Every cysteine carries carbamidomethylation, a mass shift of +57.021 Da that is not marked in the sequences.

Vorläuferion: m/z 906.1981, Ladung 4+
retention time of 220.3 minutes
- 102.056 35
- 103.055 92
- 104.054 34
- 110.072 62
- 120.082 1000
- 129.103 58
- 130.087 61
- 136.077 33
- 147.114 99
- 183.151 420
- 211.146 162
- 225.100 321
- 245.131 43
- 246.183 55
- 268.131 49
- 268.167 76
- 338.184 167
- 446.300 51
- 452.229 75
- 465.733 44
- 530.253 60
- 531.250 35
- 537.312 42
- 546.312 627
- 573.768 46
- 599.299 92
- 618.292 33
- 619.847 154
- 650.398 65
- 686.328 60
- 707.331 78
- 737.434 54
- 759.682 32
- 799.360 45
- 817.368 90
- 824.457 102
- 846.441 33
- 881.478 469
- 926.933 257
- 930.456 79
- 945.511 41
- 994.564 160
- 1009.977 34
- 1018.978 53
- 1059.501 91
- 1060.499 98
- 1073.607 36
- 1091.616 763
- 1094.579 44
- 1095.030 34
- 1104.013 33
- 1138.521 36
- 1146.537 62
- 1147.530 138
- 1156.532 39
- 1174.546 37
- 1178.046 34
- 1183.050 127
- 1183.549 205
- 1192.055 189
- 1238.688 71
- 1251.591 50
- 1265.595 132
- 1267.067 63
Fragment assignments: y1 147.114 | y2 246.183 | y4 446.300 | y6 650.398 | y8 824.457 | y9 881.478 | y10 994.564 | y11 1091.616 | y11++ 546.312 | y12 1238.688 | y12++ 619.847 | b2 225.100 | b3 338.184 | b4 452.229 | b5 599.299 | b6 686.328 | b7 817.368 | b8 930.456 | b8++ 465.733 | b9 1059.501 | b9++ 530.253 | b10 1146.537 | b10++ 573.768 | b16++ 926.933 | b16+++ 618.292 | b18++ 1018.978 | b21++ 1156.532 | b22++ 1192.055 | b23++ 1265.595 | y1-H2O 129.103 | y1-NH3 130.087 | y11-H2O 1073.607 | y11-H2O++ 537.312 | b7-H2O 799.360 | b18-H2O++ 1009.977 | b19-H2O++ 1060.499 | b20-H2O++ 1104.013 | b21-H2O++ 1147.530 | b22-H2O++ 1183.050 | b22-NH3++ 1183.549 | int. PI-CO 183.151 | int. PI 211.146 | int. FP 245.131 | int. PIG 268.167 | int. PALHCQ 707.331 | imm(E) 102.056 | imm(M) 104.054 | imm(H) 110.072 | imm(F) 120.082
Proposed peptide: SHLNFSMLESPALHCQPSTSSAFPIGSSGFSLVK via the M+1 peak (90%)
Mods: only the fixed ones
Molecular formula: C160H246N42O50S2
Monoisotopic mass: 3619.7439 Da
Explained intensity: 92%
Organism: Homo sapiens
Precursor neutral mass: 3620.763 Da (M+1 peak)
Stretches of unproven order: S1-H2, P11-Q16, P17-S18, T19-S21, G29-F30, S31-L32

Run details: This sample is of Homo sapiens origin. Recorded for this sample: material: cell line; strain: IOSE397. The digesting enzyme was trypsin. These are HCD spectra.